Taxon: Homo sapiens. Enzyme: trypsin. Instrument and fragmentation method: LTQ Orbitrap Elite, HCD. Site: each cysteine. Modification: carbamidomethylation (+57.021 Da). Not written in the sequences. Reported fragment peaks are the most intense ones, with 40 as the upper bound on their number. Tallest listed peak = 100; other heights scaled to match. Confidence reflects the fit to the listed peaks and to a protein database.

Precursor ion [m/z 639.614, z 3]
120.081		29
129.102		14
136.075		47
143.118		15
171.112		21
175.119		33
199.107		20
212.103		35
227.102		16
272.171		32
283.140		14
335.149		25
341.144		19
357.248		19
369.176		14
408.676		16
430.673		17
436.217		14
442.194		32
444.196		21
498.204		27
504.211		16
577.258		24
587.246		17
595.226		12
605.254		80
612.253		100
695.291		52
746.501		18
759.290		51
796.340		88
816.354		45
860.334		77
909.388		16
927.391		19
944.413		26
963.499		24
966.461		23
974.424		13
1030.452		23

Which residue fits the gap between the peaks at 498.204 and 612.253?
The interval measures 114.049 and matches asparagine (N), residue mass 114.043.

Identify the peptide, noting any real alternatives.
TPENYPNAGLTM[+15.9949]NYCR [99%]

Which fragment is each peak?
y1: 175.12
y2: 335.15
y3: 498.20
y4: 612.25
y5: 759.29
y6: 860.33
y6²⁺: 430.67
y8: 1030.45
b2: 199.11
b4: 442.19
b5: 605.25
b7: 816.35
b9: 944.41
y4-NH3: 595.23
y5-CH4SO: 695.29
y6-CH4SO: 796.34
b5-H2O: 587.25
b9-NH3: 927.39
a2: 171.11
a5: 577.26
internal PN: 212.10
internal PE: 227.10
internal PNA: 283.14
internal PEN: 341.14
internal PENY: 504.21
imm. Y: 136.08